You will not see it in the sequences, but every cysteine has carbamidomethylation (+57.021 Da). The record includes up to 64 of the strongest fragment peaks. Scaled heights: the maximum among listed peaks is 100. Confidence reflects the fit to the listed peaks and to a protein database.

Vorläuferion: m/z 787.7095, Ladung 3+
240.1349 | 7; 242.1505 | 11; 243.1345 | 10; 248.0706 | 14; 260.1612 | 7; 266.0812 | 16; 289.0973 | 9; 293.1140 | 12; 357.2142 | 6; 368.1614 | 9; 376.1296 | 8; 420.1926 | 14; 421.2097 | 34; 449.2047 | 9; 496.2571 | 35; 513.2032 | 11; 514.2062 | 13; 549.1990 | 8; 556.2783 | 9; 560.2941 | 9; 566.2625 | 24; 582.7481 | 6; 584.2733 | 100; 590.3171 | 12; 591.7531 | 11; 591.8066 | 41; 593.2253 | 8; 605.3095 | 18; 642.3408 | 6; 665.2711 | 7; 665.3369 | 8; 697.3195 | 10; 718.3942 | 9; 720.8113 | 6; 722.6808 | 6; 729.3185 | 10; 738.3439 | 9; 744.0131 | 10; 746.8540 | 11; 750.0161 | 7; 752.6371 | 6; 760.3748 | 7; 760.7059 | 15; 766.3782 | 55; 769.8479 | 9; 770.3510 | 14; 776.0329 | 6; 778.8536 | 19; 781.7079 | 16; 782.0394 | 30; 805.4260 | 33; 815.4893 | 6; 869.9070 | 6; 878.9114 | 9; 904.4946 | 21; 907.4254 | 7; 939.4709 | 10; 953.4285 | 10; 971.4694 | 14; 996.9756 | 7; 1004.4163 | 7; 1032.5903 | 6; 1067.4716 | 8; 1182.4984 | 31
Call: EHRLECGANDM[Oxidation]KVSLGKCQL, confident, 99%
Modified residues: oxidation on M11; Elemental formula: C95H161N31O33S3; Calculated monoisotopic mass: 2360.1035 Da; Matched intensity: 48%; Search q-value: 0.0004; Neutral mass: 2360.107 Da
Peak labels:
| m/z | ion |
|---|---|
| 242.1505 | y(2)-H2O |
| 243.1345 | y(2)-NH3 |
| 260.1612 | y(2) |
| 289.0973 | int CGA |
| 357.2142 | int VSLG |
| 420.1926 | y(3) |
| 582.7481 | b(10)-H2O(2+) |
| 590.3171 | y(10)(2+) |
| 591.7531 | b(10)(2+) |
| 605.3095 | y(5) |
| 665.2711 | b(11)(2+) |
| 665.3369 | b(5) |
| 718.3942 | y(6) |
| 720.8113 | b(12)-NH3(2+) |
| 729.3185 | b(12)(2+) |
| 760.3748 | y(14)-NH3(2+) |
| 766.3782 | parent-CH4SO(3+) |
| 769.8479 | b(13)-H2O(2+) |
| 770.3510 | b(13)-H2O(2+)+i |
| 778.8536 | b(13)(2+) |
| 781.7079 | parent-H2O(3+) |
| 782.0394 | parent-NH3(3+) |
| 805.4260 | y(7) |
| 869.9070 | b(15)-H2O(2+) |
| 878.9114 | b(15)(2+) |
| 904.4946 | y(8) |
| 907.4254 | b(16)(2+) |
| 953.4285 | b(8) |
| 971.4694 | b(17)(2+) |
| 1032.5903 | y(9) |
| 1067.4716 | b(9) |
| 1182.4984 | b(10) |

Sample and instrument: In terms of species, the sample is from Homo sapiens. The study asks whether a non-polymerizing form of uromodulin that keeps the external hydrophobic patch (THP+EHP) exists in urine and serum. Uromodulin was immunoprecipitated from human urine (after removing polymerizing THP) or from serum and digested with trypsin or chymotrypsin to map its C terminus by LC-MS/MS with different fragmentation modes. Sample conditions: method: Orbitrap Fusion Lumos, chymotrypsin digest, EThcD. Cleavage enzyme: chymotrypsin. Fragmentation method: HCD.